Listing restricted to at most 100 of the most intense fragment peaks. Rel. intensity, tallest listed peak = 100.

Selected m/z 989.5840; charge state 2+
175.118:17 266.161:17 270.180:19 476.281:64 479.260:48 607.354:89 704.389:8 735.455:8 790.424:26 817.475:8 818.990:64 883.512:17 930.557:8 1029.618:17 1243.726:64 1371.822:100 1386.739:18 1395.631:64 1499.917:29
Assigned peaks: y1 = 175.12, internal HK = 266.16, y4 = 476.28, b4 = 479.26, b5 = 607.35, y6 = 704.39, b6 = 735.46, y7 = 817.48, y14^2+ = 818.99, y15^2+ = 883.51, y8 = 930.56, y9 = 1029.62, y11 = 1243.73, y12 = 1371.82, y13 = 1499.92
Leading candidate: LVEHKKDVVILLDSITR
Match confidence: near certain
Alternative assignments: none in contention
PTMs: none | Formula: C89H156N24O26 | Bond coverage: 11 of 16 | Species: Pseudomonas putida

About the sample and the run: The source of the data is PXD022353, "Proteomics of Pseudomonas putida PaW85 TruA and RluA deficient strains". Source species: Pseudomonas putida KT2440. Sample details: strain: PaW85 (KT2440 isogenic); material: whole cells; genotype: rluA deletion; medium: M9 glucose + casamino acids; time: mid-log phase. Enzyme: trypsin. MS/MS acquired on LTQ Orbitrap XL.